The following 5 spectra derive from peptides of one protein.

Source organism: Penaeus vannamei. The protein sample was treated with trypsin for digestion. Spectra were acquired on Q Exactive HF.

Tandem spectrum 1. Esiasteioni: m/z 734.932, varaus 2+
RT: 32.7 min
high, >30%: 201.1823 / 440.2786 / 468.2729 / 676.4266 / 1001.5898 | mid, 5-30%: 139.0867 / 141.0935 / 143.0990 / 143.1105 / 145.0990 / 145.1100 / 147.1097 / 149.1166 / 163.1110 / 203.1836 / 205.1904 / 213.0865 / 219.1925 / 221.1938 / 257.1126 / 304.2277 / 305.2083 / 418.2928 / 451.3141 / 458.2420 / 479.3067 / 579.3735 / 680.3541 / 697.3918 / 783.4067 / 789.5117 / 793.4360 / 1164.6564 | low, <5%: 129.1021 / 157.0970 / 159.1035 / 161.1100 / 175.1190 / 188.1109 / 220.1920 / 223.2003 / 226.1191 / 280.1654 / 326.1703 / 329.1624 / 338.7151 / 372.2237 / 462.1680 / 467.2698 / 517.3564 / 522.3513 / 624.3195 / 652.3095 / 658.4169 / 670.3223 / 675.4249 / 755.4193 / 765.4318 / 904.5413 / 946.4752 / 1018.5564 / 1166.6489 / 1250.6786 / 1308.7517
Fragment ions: 451.3141 y1 +K(itraq8), 522.3513 y2 +A, 579.3735 y3 +G, 676.4266 y4 +P, 338.7151 y4++, 789.5117 y5 +I, 904.5413 y6 +D, 1001.5898 y7 +P, 468.2729 b1 +(itraq8)-Y, 680.3541 b3 +PD, 793.4360 b4 +I, 1018.5564 b7 +PGA, 658.4169 y4-H2O, 440.2786 a1, 213.0865 internal PD, 226.1191 internal PGA, 326.1703 internal PDI
Interpretation: (itraq8)-YPDIPGAK(itraq8) 0.99

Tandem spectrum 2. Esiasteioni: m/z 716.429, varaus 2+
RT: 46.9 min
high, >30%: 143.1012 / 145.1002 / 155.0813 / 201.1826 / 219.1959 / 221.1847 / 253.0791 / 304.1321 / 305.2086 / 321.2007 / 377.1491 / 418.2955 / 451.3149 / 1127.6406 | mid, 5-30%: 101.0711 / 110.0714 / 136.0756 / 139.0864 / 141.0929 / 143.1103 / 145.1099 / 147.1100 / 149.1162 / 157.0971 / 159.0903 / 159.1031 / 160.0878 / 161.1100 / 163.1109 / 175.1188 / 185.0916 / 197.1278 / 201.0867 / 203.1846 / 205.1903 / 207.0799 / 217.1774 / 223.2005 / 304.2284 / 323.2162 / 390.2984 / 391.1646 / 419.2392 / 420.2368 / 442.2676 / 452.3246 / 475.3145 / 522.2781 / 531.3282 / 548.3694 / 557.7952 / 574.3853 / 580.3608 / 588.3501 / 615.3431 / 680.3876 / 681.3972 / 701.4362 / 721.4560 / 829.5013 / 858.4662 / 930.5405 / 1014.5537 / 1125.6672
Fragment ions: 451.3149 y1 +K(itraq8), 580.3608 y2 +E, 858.4662 y4 +FM, 1014.5537 y6 +GV, 418.2955 b1 +(itraq8)-I, 475.3145 b2 +G, 574.3853 b3 +V, 721.4560 b4 +F, 390.2984 a1
Interpretation: (itraq8)-IGVFMEK(itraq8) 0.99

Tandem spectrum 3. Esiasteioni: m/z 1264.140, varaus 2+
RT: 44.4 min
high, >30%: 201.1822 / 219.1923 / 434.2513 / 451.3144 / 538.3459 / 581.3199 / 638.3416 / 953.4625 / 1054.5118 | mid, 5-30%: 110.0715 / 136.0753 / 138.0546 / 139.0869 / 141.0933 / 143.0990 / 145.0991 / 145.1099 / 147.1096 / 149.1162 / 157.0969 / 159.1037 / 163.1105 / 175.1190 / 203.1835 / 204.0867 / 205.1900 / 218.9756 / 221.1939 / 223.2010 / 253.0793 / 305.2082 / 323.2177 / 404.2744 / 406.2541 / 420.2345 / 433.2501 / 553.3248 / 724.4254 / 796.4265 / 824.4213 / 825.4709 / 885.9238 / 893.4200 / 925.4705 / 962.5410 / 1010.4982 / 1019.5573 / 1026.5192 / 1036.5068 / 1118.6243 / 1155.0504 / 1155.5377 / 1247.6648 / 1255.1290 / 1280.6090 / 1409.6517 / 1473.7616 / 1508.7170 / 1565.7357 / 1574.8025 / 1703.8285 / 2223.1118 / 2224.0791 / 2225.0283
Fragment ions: 451.3144 y1 +K(itraq8), 538.3459 y2 +S, 724.4254 y3 +W, 825.4709 y4 +T, 962.5410 y5 +H, 1019.5573 y6 +G, 1118.6243 y7 +V, 1247.6648 y8 +E, 1473.7616 y10 +PE, 1574.8025 y11 +T, 1703.8285 y12 +E, 434.2513 b1 +(itraq8)-E, 581.3199 b2 +F, 638.3416 b3 +G, 824.4213 b4 +W, 953.4625 b5 +E, 1054.5118 b6 +T, 1280.6090 b8 +PE, 1409.6517 b9 +E, 1508.7170 b10 +V, 1565.7357 b11 +G, 1036.5068 b6-H2O, 893.4200 b13-H2O++, 406.2541 a1, 553.3248 a2, 796.4265 a4, 925.4705 a5, 1026.5192 a6, 1255.1290 p-H2O++, 157.0969 internal VG, 110.0715 imm H
Interpretation: (itraq8)-EFGWETPEEVGHTWSK(itraq8) 0.99

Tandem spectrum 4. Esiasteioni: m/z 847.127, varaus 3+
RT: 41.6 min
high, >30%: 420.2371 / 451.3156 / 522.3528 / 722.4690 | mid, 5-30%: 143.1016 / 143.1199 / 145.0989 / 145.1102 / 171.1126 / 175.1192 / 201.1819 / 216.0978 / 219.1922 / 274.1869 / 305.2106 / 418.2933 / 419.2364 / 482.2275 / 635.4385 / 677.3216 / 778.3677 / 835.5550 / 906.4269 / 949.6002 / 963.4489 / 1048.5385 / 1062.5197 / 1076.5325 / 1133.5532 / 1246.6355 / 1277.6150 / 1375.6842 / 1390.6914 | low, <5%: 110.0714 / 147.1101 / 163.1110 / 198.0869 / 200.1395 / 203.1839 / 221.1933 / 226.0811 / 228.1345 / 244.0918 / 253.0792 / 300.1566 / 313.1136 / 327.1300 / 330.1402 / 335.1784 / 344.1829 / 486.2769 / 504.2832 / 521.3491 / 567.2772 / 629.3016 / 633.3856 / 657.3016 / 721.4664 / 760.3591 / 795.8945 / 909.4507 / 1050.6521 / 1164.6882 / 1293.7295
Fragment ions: 451.3156 y1 +K(itraq8), 522.3528 y2 +A, 635.4385 y3 +L, 722.4690 y4 +S, 835.5550 y5 +I, 949.6002 y6 +N, 1050.6521 y7 +T, 1164.6882 y8 +N, 1293.7295 y9 +E, 420.2371 b1 +(itraq8)-D, 677.3216 b3 +PC(cam), 778.3677 b4 +T, 906.4269 b5 +Q, 963.4489 b6 +G, 1076.5325 b7 +I, 1133.5532 b8 +G, 1246.6355 b9 +L, 1375.6842 b10 +E, 760.3591 b4-H2O, 1048.5385 a7, 171.1126 internal GI, 198.0869 internal NT-H2O, 200.1395 internal NI-CO, 216.0978 internal NT, 226.0811 internal EN-H2O, 228.1345 internal NI, 244.0918 internal EN, 300.1566 internal GLE, 330.1402 internal NTN, 657.3016 internal PC(cam)TQGI, 305.2106 intact tag
Interpretation: (itraq8)-DPC(cam)TQGIGLENTNISLAK(itraq8) 0.99

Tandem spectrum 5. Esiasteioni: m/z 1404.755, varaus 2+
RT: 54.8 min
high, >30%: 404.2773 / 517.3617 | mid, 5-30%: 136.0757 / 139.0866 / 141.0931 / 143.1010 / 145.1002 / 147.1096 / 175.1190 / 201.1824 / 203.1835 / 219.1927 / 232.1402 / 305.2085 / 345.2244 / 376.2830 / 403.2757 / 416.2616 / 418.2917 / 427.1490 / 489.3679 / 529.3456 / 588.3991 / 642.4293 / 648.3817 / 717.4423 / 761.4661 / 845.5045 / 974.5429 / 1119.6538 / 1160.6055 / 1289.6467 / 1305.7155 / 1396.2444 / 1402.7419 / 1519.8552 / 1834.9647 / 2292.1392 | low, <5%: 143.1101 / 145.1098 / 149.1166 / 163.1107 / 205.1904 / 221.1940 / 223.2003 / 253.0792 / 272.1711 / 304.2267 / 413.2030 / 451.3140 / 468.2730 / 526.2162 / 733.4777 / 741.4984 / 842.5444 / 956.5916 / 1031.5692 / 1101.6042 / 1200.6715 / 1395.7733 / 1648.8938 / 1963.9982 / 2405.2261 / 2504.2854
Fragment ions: 175.1190 y1 +R, 232.1402 y2 +G, 345.2244 y3 +I, 416.2616 y4 +A, 529.3456 y5 +I, 642.4293 y6 +I, 741.4984 y7 +V, 842.5444 y8 +T, 956.5916 y9 +N, 1119.6538 y10 +Y, 1305.7155 y12 +GE, 1519.8552 y14 +IT, 1648.8938 y15 +E, 1834.9647 y17 +GE, 1963.9982 y18 +E, 2292.1392 y21 +AEQ, 2405.2261 y22 +I, 404.2773 b1 +(itraq8)-V, 517.3617 b2 +I, 588.3991 b3 +A, 717.4423 b4 +E, 845.5045 b5 +Q, 974.5429 b6 +E, 1031.5692 b7 +G, 1160.6055 b8 +E, 1289.6467 b9 +E, 1402.7419 b10 +I, 376.2830 a1, 489.3679 a2, 1396.2444 p-NH3++, 136.0757 imm Y
Interpretation: (itraq8)-VIAEQEGEEITGEYNTVIIAIGR 0.99

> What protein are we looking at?
thioredoxin-disulfide reductase (NADPH) (C7M84_005499, A0A3R7N326).

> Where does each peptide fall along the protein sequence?
EFGWETPEEVGHTWSK (185-200), YPDIPGAK (267-274), IGVFMEK (336-342), VIAEQEGEEITGEYNTVIIAIGR (369-391), DPCTQGIGLENTNISLAK (392-409).

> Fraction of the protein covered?
In residues: 72 of 594, or 12%.